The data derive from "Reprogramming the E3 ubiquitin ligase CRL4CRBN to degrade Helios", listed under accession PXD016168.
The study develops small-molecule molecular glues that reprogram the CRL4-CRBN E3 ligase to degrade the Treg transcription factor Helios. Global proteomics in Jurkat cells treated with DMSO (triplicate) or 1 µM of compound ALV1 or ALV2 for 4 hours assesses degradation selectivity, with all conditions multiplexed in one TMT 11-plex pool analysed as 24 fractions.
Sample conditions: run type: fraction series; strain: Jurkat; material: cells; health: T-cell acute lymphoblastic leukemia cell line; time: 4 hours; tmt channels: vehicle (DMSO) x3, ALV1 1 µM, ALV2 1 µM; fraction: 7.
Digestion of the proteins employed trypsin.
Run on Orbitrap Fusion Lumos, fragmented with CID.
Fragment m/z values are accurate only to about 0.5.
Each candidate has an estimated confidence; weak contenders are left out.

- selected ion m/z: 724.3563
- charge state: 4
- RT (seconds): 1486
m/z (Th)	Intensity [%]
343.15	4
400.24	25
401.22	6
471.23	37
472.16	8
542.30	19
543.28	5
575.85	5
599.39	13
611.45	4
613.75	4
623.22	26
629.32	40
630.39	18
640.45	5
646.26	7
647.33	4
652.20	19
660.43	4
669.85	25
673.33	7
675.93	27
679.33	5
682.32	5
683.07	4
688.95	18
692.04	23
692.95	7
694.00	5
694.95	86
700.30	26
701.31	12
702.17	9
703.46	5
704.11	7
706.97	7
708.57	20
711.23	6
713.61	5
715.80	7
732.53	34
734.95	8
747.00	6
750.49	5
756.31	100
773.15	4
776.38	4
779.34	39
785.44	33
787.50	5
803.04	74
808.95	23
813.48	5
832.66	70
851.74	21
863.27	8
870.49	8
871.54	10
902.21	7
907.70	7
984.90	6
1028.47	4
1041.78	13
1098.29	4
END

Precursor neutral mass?
With 1.00728 as the proton mass, (m/z − 1.00728) × 4 = 2893.396 Da.

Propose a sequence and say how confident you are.
[TMT6plex]-QSSDSELM[Oxidation]AQQHHAASAGLASAAGPAR [confident, 99%]

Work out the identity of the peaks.
343.15 -> y3, 400.24 -> y4, 401.22 -> y4 M+1, 471.23 -> y5, 472.16 -> y5 M+1, 542.30 -> y6, 543.28 -> y6 M+1, 599.39 -> b14^3, 623.22 -> b15^3, 629.32 -> y7, 630.39 -> y7 M+1, 652.20 -> b16^3, 675.93 -> b17^3, 682.32 -> y8-H2O, 694.95 -> b18^3, 700.30 -> y8, 701.31 -> y8 M+1, 732.53 -> b19^3, 756.31 -> b20^3, 785.44 -> b21^3 or b12-H2O^2, 808.95 -> b22^3, 813.48 -> y9, 832.66 -> b23^3, 851.74 -> b24^3, 863.27 -> b6 or b13^2, 870.49 -> y10, 1028.47 -> y12, 1041.78 -> b18^2

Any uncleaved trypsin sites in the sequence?
No missed sites.